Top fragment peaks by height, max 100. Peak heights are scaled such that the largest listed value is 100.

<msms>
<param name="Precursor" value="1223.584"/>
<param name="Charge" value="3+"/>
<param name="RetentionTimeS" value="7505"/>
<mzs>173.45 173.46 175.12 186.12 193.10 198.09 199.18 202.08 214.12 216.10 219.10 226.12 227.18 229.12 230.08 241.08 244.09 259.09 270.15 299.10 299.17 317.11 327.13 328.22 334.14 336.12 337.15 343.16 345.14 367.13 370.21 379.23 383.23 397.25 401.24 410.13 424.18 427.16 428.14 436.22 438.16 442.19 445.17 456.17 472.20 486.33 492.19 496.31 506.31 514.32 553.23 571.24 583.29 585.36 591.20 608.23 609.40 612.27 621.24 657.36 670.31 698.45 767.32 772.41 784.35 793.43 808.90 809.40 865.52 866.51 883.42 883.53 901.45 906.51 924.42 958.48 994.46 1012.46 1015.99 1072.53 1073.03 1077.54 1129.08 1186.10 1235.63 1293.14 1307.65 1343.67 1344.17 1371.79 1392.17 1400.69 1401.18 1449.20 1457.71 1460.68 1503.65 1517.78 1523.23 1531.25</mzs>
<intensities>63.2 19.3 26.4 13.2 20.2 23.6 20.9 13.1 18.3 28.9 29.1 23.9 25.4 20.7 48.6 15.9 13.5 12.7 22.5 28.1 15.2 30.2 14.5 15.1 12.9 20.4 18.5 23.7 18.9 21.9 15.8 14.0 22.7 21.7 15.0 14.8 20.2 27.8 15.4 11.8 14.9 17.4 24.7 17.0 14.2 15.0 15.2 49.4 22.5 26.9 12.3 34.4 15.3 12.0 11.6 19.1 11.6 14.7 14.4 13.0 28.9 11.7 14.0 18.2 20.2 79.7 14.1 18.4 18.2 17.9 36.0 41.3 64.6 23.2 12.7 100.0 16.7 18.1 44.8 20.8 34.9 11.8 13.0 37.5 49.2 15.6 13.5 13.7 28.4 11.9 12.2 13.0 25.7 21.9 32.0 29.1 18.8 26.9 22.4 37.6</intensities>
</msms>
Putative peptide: DNSQYFNNTDVNLIDWLRPYSPDEHEAFIR (prob. 0.90)
Formula: C164H234N44O53; Monoisotopic mass: 3667.6968 Da; Bonds covered: 20 of 29; Protein match: ABC transporter, ATP-binding protein (HMPREF0397_0640, D5RBQ5); Order taken from the database: D1-N2, W16-L17, P19-D23, H25-E26, A27-I29
Assigned peaks: y15++ 958.48 | y7 901.45 | y20++ 1235.63 | b2 230.08 | y16++ 1015.99 | y25++ 1531.25 | y19++ 1186.10 | y17++ iso1 1073.03 | y24++ 1457.71 | b3 317.11 | y12 1460.68 | y22++ iso1 1344.17 | b3-H2O 299.10 | b4-H2O 427.16 | y1 175.12 | y23++ iso1 1401.18 | b4 445.17 | y4 506.31 | y24-NH3++ 1449.20 | y17++ 1072.53 | b5 608.23 | y13++ iso1 809.40 | y6 772.41 | y21++ 1293.14 | b4-NH3 428.14 | y13++ 808.90 | y22++ 1343.67 | a2 202.08 | y18++ 1129.08 | y23++ 1400.69 | y23-NH3++ 1392.17 | b5-NH3 591.20

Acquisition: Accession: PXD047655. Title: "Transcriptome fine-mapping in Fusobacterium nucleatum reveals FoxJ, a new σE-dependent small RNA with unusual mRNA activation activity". The sample originates from Fusobacterium nucleatum subsp. nucleatum ATCC 23726. Sample details: strain: ATCC 23726; material: cells; genome: NZ_CP028109.1. Proteolysis: trypsin. Instrument: Orbitrap Fusion, HCD.